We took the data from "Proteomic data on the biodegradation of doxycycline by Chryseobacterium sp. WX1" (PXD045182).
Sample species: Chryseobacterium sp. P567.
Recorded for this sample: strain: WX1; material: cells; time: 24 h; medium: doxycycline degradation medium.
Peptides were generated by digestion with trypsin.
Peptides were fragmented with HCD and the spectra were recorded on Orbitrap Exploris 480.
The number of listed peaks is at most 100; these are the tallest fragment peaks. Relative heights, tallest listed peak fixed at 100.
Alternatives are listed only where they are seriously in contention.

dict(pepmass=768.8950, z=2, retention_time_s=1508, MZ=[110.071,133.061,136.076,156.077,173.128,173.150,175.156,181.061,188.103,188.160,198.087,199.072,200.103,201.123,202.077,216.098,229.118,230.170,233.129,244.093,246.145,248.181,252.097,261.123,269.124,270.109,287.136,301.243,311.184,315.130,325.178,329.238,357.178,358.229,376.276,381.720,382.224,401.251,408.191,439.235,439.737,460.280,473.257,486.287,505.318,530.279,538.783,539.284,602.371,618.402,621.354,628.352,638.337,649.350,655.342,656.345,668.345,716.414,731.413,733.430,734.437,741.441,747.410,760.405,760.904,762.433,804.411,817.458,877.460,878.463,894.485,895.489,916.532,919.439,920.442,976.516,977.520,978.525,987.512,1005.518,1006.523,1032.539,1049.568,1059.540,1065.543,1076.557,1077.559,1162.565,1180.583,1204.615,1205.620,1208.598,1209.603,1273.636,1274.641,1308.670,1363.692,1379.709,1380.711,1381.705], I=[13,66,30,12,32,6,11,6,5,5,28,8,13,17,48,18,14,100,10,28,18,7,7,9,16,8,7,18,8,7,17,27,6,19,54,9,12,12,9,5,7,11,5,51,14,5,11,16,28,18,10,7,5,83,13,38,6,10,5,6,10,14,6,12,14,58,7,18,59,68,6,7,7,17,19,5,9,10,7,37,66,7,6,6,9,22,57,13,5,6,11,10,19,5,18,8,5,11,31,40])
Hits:
* (+229.16)-QQYIDQAQSLN: confident
Error: -1.8 ppm
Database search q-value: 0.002
Neutral mass: 1535.775 Da
Peptide ends: one end was not made by the enzyme
Order not shown by the fragments: none
Peaks accounted for: [(133.06, "y1"), (246.15, "y2"), (358.23, "b1"), (486.29, "b2"), (649.35, "b3"), (762.43, "b4"), (877.46, "b5"), (1005.52, "b6"), (1076.56, "b7"), (1204.62, "b8"), (229.12, "y2-NH3"), (987.51, "b6-H2O"), (1273.64, "b9-H2O"), (621.35, "a3"), (734.44, "a4"), (977.52, "a6"), (269.12, "int AQS-H2O"), (287.14, "int AQS"), (315.13, "int DQA"), (357.18, "int IDQ"), (136.08, "immonium Y"), (230.17, "cleaved tag"), (978.53, "a6 13C")]